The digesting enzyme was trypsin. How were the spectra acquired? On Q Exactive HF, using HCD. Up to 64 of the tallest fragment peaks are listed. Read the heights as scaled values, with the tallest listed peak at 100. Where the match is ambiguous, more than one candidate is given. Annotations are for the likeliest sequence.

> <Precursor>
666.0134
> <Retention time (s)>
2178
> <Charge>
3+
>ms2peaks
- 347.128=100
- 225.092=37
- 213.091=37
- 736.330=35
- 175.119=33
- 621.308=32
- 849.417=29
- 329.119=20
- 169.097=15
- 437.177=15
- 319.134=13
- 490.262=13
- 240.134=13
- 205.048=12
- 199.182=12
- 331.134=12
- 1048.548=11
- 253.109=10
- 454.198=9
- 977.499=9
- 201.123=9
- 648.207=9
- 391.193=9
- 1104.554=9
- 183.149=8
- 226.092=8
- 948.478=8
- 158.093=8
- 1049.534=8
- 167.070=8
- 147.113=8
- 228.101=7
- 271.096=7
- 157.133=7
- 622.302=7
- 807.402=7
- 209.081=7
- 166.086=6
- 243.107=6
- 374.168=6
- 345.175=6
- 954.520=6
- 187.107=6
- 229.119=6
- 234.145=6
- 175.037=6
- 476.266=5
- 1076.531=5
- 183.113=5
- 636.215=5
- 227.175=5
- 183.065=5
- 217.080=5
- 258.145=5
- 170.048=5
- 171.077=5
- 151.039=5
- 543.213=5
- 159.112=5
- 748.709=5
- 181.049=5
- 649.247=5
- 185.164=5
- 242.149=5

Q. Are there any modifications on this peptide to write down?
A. No, none.

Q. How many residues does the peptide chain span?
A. Number of residues: 18.

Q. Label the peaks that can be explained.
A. y1 at 175.119; y3 at 391.193; y4 at 490.262; y5 at 621.308; y6 at 736.330; y7 at 849.417; y8 at 948.478; y10 at 1076.531; b7 at 807.402; b9 at 977.499; b10 at 1048.548; y1-NH3 at 158.093; y3-NH3 at 374.168; int. SLG-H2O at 240.134; int. LGA at 242.149; int. SLG at 258.145; int. SSLG at 345.175

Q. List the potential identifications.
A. KYNQVSSLGAVLDMVTDR
Probability correct: 0.99

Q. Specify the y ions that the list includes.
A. y1, y3, y4, y5, y6, y7, y8 and y10.

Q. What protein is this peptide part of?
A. CDP-diacylglycerol--inositol 3-phosphatidyltransferase (PIS1, P06197), residues 65 to 82.

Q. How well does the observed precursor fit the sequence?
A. Theoretical m/z 666.0105; mass error +4.4 ppm.